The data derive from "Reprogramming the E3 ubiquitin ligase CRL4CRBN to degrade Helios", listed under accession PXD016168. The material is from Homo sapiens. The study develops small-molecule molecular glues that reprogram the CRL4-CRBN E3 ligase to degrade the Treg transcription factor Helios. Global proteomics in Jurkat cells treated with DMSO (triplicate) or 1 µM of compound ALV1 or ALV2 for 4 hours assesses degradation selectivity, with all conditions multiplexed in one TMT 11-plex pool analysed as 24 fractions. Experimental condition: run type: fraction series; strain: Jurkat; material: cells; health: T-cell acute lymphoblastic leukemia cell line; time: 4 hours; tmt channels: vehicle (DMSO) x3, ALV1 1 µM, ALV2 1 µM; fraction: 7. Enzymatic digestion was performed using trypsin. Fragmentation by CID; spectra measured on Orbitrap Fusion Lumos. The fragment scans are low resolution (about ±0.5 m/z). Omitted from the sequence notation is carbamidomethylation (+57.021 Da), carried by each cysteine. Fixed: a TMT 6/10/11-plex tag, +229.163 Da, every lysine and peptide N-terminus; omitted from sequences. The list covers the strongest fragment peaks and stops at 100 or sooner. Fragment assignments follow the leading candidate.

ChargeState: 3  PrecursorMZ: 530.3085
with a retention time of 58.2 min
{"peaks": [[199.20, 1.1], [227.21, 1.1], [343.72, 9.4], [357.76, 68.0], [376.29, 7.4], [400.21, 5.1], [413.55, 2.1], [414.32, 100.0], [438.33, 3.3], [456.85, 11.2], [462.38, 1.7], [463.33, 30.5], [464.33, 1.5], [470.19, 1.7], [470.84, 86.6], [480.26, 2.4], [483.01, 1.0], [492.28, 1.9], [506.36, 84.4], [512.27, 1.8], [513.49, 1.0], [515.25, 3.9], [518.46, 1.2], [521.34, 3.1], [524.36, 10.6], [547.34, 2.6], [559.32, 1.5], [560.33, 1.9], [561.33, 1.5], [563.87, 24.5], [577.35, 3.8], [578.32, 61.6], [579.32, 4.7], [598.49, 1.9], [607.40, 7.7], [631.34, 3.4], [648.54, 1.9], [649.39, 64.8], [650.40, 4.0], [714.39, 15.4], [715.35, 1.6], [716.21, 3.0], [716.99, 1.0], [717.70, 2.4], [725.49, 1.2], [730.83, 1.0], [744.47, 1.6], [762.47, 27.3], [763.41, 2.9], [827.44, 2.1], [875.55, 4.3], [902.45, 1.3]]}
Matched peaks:
y1+ +K 376.29
y2+ +S 463.33
y3+ +N[Deamidated] 578.32
y4+ +A 649.39
y5+ +L 762.47
y6+ +L 875.55
y6++ 438.33
b2+ +YS 480.26
b3+ +P 577.35
b4+ +H 714.39
b4++ 357.76
b5+ +L 827.44
b5++ 414.32
b6++ +L 470.84
b7++ +A 506.36
b8++ +N[Deamidated] 563.87
b9++ +S 607.40
y4-H2O+ 631.34
precursor-H2O+++ 524.36
y2+ isotope 464.33
y3+ isotope 579.32
y4+ isotope 650.40
b4+ isotope 715.35
y5+ isotope 763.41
Candidates, best first:
1. YSPHLLAN[Deamidated]SK (secure)
Calculated monoisotopic mass: 1587.9026 Da
Precursor error: +0.6 ppm
Share of listed intensity explained: 90%
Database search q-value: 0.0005
From protein: Adenosine deaminase (ADA, P00813)
Position in protein: 102-111
Residues the ladder does not order: Y1-S2